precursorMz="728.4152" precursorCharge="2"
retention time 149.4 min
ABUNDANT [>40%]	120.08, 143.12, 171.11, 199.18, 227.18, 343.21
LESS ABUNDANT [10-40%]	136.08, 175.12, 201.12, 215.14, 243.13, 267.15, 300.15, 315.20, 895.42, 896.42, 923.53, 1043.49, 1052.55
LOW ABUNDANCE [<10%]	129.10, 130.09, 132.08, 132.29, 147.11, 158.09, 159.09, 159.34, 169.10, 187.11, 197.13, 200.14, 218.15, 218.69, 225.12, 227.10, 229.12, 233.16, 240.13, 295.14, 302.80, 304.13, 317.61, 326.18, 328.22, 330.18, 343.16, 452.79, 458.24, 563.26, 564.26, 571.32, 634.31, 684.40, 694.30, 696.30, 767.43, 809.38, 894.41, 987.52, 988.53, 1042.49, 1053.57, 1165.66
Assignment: LLLEGVM(ox)LLDPAR
Assignment confidence: 99%
Formula: C65H114N16O19S | Bond coverage: 7 of 12 | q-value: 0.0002 | From protein: Bifunctional protein GlmU (glmU, B4F0E9) | Residues: 247-259 | Species: Proteus mirabilis | Precursor neutral mass: 1454.816 Da | Order not shown by the fragments: L3-E4, G5-M7, P11-A12
Peaks accounted for:
m/z 175.12: y1
m/z 343.21: y3
m/z 458.24: y4
m/z 571.32: y5
m/z 684.40: y6
m/z 987.52: y9
m/z 227.18: b2
m/z 158.09: y1-NH3
m/z 326.18: y3-NH3
m/z 923.53: y9-CH4SO
m/z 1165.66: y11-CH4SO
m/z 199.18: a2
m/z 300.15: internal LEG
m/z 304.13: internal GVM(ox)

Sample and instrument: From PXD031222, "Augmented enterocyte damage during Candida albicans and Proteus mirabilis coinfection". The study's record names Candida albicans and Proteus mirabilis HI4320. Recorded for this sample: strain: HI4320; medium: KBM cell culture medium; treatment: none (unconditioned medium); time: 5 h. Protease for the digest: trypsin. What were the spectra measured on? Q Exactive HF.